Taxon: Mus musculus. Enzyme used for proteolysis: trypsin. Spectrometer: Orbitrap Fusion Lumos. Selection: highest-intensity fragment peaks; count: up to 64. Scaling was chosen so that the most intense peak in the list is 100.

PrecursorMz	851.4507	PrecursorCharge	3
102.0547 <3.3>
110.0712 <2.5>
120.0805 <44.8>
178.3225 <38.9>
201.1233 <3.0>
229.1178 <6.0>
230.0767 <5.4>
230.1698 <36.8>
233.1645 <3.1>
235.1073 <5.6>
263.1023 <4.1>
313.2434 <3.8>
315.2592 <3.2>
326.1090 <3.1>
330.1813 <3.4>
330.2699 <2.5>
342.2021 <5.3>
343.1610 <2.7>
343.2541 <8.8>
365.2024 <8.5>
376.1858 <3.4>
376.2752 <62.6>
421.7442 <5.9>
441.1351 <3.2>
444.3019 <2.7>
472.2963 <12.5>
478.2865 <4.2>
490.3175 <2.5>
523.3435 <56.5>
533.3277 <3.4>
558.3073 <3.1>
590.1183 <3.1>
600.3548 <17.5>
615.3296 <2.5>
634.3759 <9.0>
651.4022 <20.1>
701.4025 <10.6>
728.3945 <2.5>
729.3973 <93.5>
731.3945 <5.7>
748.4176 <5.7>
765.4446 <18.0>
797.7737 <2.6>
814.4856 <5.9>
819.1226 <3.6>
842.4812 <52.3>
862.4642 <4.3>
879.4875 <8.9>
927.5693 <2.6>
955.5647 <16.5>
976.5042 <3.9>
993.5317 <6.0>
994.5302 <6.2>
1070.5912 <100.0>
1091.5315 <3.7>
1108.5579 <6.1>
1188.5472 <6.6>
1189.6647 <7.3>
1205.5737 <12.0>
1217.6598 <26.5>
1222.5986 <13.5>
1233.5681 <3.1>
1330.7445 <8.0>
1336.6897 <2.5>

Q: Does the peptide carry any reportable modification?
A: Yes - a TMT 6/10/11-plex tag on the N-terminus and a TMT 6/10/11-plex tag on K17.

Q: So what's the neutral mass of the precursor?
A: The value is 2551.330 Da, the product of (m/z − 1.00728) and 3.

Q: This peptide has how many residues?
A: Its length is 17 residues.

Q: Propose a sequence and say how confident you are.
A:
#1 (+229.16)-LEQEILDFINDNNNQFK(+229.16)	near certain

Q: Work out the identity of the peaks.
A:
mz,ion
102.0547,imm E
120.0805,imm F
201.1233,int(LD-CO)
229.1178,int(LD)
230.0767,int(ND)
230.1698,whole tag
235.1073,int(DF-CO)
263.1023,int(DF)
315.2592,a1
342.2021,int(ILD)
343.1610,int(IND)
343.2541,b1
376.1858,int(LDF)
376.2752,y1
444.3019,a2
472.2963,b2
523.3435,y2
600.3548,b3
634.3759,y3-NH3
651.4022,y3
701.4025,a4
729.3973,b4
748.4176,y4-NH3
765.4446,y4
814.4856,a5
842.4812,b5
862.4642,y5-NH3
879.4875,y5
927.5693,a6
955.5647,b6
976.5042,y6-NH3
993.5317,y6
994.5302,y6 M+1
1070.5912,b7
1091.5315,y7-NH3
1108.5579,y7
1189.6647,a8
1205.5737,y8-NH3
1217.6598,b8
1222.5986,y8
1330.7445,b9

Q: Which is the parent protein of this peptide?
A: R3H domain-containing protein 2 (R3hdm2, Q80TM6), residues 175 to 191.

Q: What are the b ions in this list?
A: b1, b2, b3, b4, b5, b6, b7, b8 and b9.